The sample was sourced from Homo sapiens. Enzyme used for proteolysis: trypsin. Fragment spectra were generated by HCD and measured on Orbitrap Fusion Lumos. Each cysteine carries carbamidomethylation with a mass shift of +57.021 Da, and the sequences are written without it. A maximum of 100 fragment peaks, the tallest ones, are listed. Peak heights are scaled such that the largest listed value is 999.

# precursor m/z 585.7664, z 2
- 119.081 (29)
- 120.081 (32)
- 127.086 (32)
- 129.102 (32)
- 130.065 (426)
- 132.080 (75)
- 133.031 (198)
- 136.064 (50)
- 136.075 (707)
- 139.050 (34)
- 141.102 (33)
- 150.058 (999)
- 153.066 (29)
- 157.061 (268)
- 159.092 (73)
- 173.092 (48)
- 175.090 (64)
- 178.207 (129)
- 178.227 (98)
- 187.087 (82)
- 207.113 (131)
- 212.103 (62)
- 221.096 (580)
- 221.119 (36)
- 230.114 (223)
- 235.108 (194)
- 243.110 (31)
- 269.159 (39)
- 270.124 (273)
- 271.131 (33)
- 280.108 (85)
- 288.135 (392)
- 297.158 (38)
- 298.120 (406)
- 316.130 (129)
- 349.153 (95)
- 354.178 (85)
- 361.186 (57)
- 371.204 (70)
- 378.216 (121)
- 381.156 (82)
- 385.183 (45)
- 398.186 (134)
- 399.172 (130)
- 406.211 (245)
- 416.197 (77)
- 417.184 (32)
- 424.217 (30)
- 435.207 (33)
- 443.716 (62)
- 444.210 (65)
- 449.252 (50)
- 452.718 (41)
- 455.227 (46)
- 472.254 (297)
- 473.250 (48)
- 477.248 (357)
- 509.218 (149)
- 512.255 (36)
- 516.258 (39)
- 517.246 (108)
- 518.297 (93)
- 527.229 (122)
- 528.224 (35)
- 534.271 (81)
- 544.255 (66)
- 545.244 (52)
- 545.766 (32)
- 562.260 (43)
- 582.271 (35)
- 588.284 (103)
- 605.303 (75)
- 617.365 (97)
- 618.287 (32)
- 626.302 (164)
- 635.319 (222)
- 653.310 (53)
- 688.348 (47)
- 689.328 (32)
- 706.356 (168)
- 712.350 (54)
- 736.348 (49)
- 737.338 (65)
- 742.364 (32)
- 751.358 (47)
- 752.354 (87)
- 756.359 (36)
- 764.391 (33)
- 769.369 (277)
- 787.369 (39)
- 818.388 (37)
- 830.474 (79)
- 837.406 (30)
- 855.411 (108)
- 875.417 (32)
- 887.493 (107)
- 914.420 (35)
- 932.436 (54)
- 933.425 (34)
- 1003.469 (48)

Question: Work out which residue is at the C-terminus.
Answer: Methionine (M).

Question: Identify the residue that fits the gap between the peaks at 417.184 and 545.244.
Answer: Spacing 128.060 -> glutamine (Q), residue mass 128.059.

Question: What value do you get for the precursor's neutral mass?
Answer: In daltons, 1169.518, from (m/z − 1.00728) × 2.

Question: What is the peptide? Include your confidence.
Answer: EWTQK(gg)YAM
Match probability: 99%

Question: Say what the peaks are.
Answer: 136.075 Imm-Y | 150.058 y1 | 159.092 Imm-W | 221.096 y2 | 288.135 a2 | 298.120 b2-H2O | 316.130 b2 | 385.183 b5-H2O^2 | 398.186 int. WTQ-H2O | 399.172 b3-H2O | 416.197 int. WTQ | 417.184 b3 | 472.254 int. TQK(gg) | 477.248 int. K(gg)YA | 517.246 a4 | 527.229 b4-H2O | 534.271 int. QK(gg)Y | 545.244 b4 | 605.303 int. QK(gg)YA | 626.302 y4 | 635.319 int. TQK(gg)Y | 737.338 y5-NH3 | 769.369 b5-H2O | 787.369 b5 | 837.406 y6-H2O | 855.411 y6 | 932.436 b6-H2O | 933.425 b6-NH3 | 1003.469 b7-H2O

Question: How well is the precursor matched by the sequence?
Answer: Calc. m/z 585.7660, error +0.6 ppm.

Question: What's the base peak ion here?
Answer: The peak at m/z 150.058 belongs to y1, i.e. the last residue (M), charge 1+.